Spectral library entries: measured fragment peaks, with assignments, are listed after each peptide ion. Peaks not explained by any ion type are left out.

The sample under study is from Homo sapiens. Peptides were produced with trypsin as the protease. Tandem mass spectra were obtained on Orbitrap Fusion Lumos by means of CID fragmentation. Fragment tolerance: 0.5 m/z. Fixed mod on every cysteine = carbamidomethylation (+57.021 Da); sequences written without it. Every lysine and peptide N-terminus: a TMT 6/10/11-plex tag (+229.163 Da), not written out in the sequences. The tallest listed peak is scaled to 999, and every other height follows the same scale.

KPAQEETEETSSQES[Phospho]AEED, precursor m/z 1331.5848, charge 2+
559.44;90 (a1)
587.40;966 (b1)
588.43;75 (b1 13C)
755.32;97 (b3)
789.15;73 (y7-H3PO4)
844.92;86 (b11++)
876.14;98 (y8-H3PO4)
883.50;138 (b4)
952.43;283 (b13++)
963.21;107 (y9-H3PO4)
1012.54;222 (b5)
1017.00;679 (b14++)
1051.60;530 (b15-H3PO4++)
1064.31;138 (y10-H3PO4)
1087.07;495 (b16-H3PO4++)
1141.66;298 (b6)
1151.57;653 (b17-H3PO4++)
1162.27;60 (y10)
1193.30;82 (y11-H3PO4)
1200.58;213 (b17++)
1216.11;999 (b18-H3PO4++)
1242.93;252 (b7)
1264.92;973 (b18++)
1291.62;155 (y11)
1371.92;485 (b8)
1500.83;598 (b9)
1501.95;107 (b9 13C)
1583.83;88 (b10-H2O)
1601.83;424 (b10)
1602.95;125 (b10 13C)
1670.84;165 (b11-H2O)
1688.80;323 (b11)
1689.78;80 (b11 13C)
1757.81;113 (b12-H2O)
1775.89;210 (b12)
1903.77;230 (b13)
1977.52;353 (y18-H3PO4)
Posterior probability: 0.98

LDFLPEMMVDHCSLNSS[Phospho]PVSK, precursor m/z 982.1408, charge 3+
376.16;74 (y1)
458.28;188 (b2)
463.24;111 (y2)
605.31;67 (b3)
659.29;533 (y4)
660.27;123 (y4 13C)
718.29;176 (b4)
728.33;62 (y5-H3PO4)
762.85;86 (y11++)
779.18;103 (b11++)
797.38;430 (b5-H2O)
798.36;99 (b5-H2O 13C)
859.57;266 (b12++)
894.33;108 (b13-H2O++ or b13-NH3++)
903.18;253 (b13++)
959.82;164 (b14++)
1016.78;999 (b15++)
1051.07;64 (b16-H2O++)
1060.19;144 (b16++)
1075.50;79 (b7)
1094.80;637 (b17-H3PO4++)
1105.12;64 (y17-H2O++)
1113.89;68 (y17++)
1227.61;93 (y9)
1241.79;98 (b19++)
1244.12;100 (y19++)
1305.58;103 (b9)
1420.68;162 (b10)
1421.67;153 (b10 13C)
Posterior probability: 0.90
Other possibilities: LDFLPEMMVDHCSLNS[Phospho]SPVSK (0.05)

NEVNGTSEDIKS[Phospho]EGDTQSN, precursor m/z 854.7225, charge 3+
449.14;93 (y4)
572.25;109 (b3)
621.15;174 (y6)
637.74;111 (y9++)
686.28;100 (b4)
750.28;189 (y7)
751.84;104 (y11++)
844.43;89 (b6)
917.25;170 (y8)
999.99;221 (b14++)
1008.46;129 (b15-H3PO4++)
1057.32;502 (b15++)
1107.85;395 (b16++)
1163.02;424 (b17-H2O++)
1172.10;999 (b17++)
1175.47;146 (b9)
Posterior probability: 0.95
Other possibilities: NEVNGTS[Phospho]EDIKSEGDTQSN (0.05)